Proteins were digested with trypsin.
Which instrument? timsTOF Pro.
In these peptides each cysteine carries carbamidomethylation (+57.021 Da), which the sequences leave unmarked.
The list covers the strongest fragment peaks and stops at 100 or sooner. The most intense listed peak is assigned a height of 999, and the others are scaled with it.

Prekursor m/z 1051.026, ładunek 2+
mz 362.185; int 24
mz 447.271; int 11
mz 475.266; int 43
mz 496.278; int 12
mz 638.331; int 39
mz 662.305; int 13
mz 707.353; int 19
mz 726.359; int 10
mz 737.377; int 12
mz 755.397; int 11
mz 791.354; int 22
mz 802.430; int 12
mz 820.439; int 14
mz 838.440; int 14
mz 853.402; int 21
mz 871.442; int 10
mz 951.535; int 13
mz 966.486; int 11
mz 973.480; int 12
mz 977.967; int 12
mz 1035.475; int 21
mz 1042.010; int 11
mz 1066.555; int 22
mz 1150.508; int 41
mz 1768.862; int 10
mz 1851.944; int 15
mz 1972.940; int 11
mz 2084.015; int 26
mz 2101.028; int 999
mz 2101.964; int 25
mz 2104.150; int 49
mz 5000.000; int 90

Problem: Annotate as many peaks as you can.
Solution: y5 (662.305); y6 +E (791.354); y8 +MI (1035.475); y9 +D (1150.508); b3 +(-17.03)-QHL (362.185); b4 +I (475.266); b5 +Y (638.331); b7 +SL (838.440); b8 +L (951.535); b9 +D (1066.555); b16^2+ (977.967); y16-NH3 (1972.940); b6-H2O (707.353); b7-H2O (820.439); a4 (447.271); prec-H2O^2+ (1042.010); prec (2101.028)

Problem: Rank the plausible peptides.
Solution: (-17.03)-QHLIYSLLDMIEEDRDK - near certain

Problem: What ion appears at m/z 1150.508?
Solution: The ion at m/z 1150.508 is y9, corresponding to the last 9 residues (DMIEEDRDK), charge 1+.

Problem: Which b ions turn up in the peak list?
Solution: b3, b4, b5, b7, b8, b9 and b16.